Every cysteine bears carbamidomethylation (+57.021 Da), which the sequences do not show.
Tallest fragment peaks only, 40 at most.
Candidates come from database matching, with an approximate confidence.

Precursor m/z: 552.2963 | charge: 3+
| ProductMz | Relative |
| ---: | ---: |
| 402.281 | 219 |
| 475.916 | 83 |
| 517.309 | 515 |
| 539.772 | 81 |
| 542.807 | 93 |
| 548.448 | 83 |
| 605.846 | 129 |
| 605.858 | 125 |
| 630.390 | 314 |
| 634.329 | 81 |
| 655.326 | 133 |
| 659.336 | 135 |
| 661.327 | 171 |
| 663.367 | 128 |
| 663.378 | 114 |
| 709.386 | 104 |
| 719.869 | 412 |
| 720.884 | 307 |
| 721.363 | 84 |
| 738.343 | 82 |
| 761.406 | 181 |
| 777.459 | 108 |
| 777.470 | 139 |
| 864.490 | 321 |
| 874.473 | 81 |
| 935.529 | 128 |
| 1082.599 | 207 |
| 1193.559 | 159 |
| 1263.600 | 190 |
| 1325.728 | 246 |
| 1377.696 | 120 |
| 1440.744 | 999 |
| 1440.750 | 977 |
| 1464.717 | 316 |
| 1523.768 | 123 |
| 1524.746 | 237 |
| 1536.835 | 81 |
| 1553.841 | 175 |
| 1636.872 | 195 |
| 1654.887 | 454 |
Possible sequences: {"TLN(+0.98)N(+0.98)KFASFIDKVR": "very strong, 99%"}
PTMs: deamidation on N3 and deamidation on N4
Matched intensity: 49%
Measured neutral mass: 1653.867 Da
Peak identities: 402.281 y3; 517.309 y4; 605.846 y10^2; 630.390 y5; 663.367 y11^2; 720.884 y12^2; 777.459 y6; 864.490 y7; 935.529 y8; 1082.599 y9; 1325.728 y11; 1440.750 y12; 1536.835 y13-NH3; 1553.841 y13; 1654.887 precursor

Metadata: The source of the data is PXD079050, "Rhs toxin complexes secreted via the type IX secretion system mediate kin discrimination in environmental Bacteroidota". The sample under study is from Chryseobacterium nematophagum. Conditions of this sample: material: culture supernatant (secreted proteins); genotype: wild type; time: overnight culture; extract: TCA precipitation. Protease used: trypsin. Mass spectrometer: timsTOF HT.